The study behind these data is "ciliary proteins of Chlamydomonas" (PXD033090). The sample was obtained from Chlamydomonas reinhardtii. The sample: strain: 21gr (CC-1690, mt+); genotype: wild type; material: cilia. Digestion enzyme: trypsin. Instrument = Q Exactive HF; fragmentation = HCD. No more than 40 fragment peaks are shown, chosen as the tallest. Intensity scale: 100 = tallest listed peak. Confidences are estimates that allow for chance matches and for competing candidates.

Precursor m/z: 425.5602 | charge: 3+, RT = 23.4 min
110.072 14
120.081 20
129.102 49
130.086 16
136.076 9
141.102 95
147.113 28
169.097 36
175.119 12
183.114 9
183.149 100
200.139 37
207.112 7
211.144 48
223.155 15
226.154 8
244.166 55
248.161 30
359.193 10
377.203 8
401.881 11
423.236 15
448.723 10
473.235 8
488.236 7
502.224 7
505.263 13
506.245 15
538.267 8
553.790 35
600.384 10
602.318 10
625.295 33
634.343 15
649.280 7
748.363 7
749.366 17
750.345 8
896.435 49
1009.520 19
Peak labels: 147.113 -> y1 | 248.161 -> y2 | 377.203 -> y3 | 506.245 -> y4 | 634.343 -> y5 | 749.366 -> y6 | 896.435 -> y7 | 448.723 -> y7^2 | 1009.520 -> y8 | 505.263 -> y8^2 | 553.790 -> y9^2 | 602.318 -> y10^2 | 401.881 -> y10^3 | 169.097 -> b2 | 129.102 -> y1-H2O | 130.086 -> y1-NH3 | 359.193 -> y3-H2O | 488.236 -> y4-H2O | 141.102 -> a2 | 183.149 -> int(PL-CO) | 211.144 -> int(PL) | 120.081 -> immonium F
Leading candidate: APPLFDKEETK
How sure: 99%
PTMs: none; Calculated monoisotopic mass: 1273.6554 Da; Mass error: +2.6 ppm; Neutral mass: 1273.659 Da